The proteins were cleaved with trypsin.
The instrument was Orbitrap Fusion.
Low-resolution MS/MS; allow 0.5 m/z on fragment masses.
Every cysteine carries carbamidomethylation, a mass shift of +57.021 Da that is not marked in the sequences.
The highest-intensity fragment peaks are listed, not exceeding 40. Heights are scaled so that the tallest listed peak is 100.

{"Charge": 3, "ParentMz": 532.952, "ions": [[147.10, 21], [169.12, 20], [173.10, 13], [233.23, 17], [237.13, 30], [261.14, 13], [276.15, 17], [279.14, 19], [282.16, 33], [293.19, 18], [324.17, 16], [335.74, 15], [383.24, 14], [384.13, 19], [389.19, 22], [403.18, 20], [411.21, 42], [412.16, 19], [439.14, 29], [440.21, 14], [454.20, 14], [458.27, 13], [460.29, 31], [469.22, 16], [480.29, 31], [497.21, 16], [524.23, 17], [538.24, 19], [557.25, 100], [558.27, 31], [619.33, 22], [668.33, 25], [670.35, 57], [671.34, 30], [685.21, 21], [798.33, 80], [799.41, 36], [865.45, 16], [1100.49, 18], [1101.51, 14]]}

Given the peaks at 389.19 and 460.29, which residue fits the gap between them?
The residue mass of alanine (A) is 71.04, which matches the gap of 71.10.

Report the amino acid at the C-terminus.
K, lysine.

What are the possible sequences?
{"LFVHWDIEPALEK": 0.99}

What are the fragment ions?
y5 at 557.25, b6 at 798.33, y5 13C at 558.27, y4 at 460.29, y6-H2O at 668.33, y10++ at 619.33, y3 at 389.19, y1 at 147.10, y5++ at 279.14, y9 at 1100.49, y2 at 276.15, a4 at 469.22, b4 at 497.21, y9 13C at 1101.51, b2 at 261.14